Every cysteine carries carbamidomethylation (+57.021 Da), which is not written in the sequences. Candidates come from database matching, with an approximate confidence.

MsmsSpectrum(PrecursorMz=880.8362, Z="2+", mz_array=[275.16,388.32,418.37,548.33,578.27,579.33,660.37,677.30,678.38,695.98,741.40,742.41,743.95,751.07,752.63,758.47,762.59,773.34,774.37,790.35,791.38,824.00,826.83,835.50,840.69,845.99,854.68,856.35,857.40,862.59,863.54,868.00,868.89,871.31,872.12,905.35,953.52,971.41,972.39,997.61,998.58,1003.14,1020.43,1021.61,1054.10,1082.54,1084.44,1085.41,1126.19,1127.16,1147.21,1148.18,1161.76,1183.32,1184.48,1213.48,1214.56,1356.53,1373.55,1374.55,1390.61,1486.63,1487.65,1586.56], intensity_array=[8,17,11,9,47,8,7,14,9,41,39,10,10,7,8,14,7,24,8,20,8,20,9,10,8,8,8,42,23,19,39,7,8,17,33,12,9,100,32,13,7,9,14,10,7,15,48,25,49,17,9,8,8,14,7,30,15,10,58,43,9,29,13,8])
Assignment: NCICELDDYCNER (99%)
Mods: only the fixed ones; Elemental formula: C68H105N21O28S3; Calculated monoisotopic mass: 1759.6600 Da; Error: -1.2 ppm; Explained intensity: 67%; Bonds covered: 11 of 12; From protein: Beta-hexosaminidase bacterial type N-terminal domain-containing protein (A0A8W8HZ24); Taxon: Magallana gigas; Precursor neutral mass: 1759.658 Da
Interpreted peaks: 418.37 is y3, 578.27 is y4, 741.40 is y5, 856.35 is y6, 971.41 is y7, 1084.44 is y8, 1213.48 is y9, 1373.55 is y10, 1486.63 is y11, 743.95 is y11^2+, 824.00 is y12^2+, 275.16 is b2, 388.32 is b3, 548.33 is b4, 677.30 is b5, 790.35 is b6, 905.35 is b7, 1020.43 is b8, 1586.56 is b12, 1356.53 is y10-NH3, 660.37 is b5-NH3, 773.34 is b6-NH3, 872.12 is parent-H2O^2+, 579.33 is y4 iso1, 742.41 is y5 iso1, 774.37 is b6-NH3 iso1, 791.38 is b6 iso1, 857.40 is y6 iso1, 972.39 is y7 iso1, 1021.61 is b8 iso1, 1085.41 is y8 iso1, 1214.56 is y9 iso1, 1374.55 is y10 iso1, 1487.65 is y11 iso1

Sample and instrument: Origin (species): Magallana gigas. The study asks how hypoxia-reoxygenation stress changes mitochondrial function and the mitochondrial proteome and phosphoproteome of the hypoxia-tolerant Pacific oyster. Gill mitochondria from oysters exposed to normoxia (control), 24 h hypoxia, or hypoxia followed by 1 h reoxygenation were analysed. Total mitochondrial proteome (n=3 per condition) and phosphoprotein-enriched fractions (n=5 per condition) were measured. Conditions of this sample: material: gill mitochondria; extract: phosphoprotein-enriched mitochondrial proteins. Enzymatic digestion was performed using trypsin. Fragment masses are of low resolution, good to about 0.5 m/z.